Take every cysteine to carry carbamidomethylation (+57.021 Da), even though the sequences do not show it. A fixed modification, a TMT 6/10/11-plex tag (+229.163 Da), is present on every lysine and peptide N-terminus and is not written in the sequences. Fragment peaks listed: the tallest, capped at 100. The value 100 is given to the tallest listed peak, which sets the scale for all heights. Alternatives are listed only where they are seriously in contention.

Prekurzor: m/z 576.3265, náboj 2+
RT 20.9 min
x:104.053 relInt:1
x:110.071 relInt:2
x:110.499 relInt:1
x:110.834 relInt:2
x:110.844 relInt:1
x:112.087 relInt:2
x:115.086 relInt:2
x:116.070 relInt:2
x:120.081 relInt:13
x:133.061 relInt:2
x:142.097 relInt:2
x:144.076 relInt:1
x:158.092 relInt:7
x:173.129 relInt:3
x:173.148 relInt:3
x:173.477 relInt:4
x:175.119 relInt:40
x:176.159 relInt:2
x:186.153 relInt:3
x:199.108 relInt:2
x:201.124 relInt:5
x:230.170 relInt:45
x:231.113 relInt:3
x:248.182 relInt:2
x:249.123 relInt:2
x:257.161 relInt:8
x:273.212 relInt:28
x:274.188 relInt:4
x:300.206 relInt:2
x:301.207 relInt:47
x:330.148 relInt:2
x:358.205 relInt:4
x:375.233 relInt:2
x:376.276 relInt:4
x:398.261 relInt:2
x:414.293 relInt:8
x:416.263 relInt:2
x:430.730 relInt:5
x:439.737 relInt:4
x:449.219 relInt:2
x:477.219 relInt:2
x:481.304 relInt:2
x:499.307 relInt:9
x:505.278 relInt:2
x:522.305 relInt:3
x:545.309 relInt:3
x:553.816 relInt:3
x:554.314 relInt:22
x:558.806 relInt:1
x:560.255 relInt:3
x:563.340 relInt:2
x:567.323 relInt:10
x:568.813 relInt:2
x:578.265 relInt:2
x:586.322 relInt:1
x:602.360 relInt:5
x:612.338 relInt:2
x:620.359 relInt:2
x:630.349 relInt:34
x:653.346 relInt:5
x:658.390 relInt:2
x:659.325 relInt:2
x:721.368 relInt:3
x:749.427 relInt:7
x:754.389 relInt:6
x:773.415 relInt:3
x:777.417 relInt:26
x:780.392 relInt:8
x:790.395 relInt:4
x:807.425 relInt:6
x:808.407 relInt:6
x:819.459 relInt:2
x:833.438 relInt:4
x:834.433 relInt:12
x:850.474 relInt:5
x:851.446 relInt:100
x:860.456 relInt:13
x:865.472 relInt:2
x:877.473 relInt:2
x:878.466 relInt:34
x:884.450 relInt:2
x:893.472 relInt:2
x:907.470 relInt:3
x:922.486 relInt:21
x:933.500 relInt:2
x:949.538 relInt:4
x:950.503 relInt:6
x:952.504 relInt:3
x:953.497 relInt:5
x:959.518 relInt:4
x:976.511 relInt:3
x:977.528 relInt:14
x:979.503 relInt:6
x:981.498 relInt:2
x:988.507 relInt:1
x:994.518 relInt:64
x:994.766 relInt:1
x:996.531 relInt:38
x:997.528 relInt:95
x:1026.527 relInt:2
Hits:
1. APTMFTVR (0.99)
Chemical formula: C49[13C]4H87N12[15N]O13S
Bonds covered: 7 of 7
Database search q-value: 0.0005
Neutral mass: 1150.638 Da
Annotated peaks:
Imm-M 104.053
Imm-R-NH3 112.087
Imm-F 120.081
y1-NH3 158.092
int(TV-CO) 173.129
y1 175.119
int(PT) 199.108
int(TV) 201.124
tag ion 230.170
int(FT-H2O) 231.113
int(FT) 249.123
y2-NH3 257.161
a1 273.212
y2 274.188
b1 301.207
int(PTM) 330.148
y3-NH3 358.205
y3 375.233
b2 398.261
int(PTMF) 477.219
b3 499.307
y4-NH3 505.278
y4 522.305
precursor-H2O++ 567.323
int(PTMFT) 578.265
b4-H2O 612.338
b4 630.349
y5 653.346
a5 749.427
y6 754.389
b5 777.417
y7-H2O 833.438
a6 850.474
y7 851.446
b6-H2O 860.456
b6 878.466
a7 949.538
b7-H2O 959.518
b7 977.528

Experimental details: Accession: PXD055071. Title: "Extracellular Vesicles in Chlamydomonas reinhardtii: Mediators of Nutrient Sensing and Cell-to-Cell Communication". The origin of the sample is Chlamydomonas reinhardtii. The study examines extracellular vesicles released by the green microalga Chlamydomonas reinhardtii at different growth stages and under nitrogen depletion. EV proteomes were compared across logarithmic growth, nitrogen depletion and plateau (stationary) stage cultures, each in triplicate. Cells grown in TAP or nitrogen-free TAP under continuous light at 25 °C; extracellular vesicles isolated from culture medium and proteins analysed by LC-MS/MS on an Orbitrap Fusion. Cleaved with trypsin. Acquired on Orbitrap Fusion with HCD.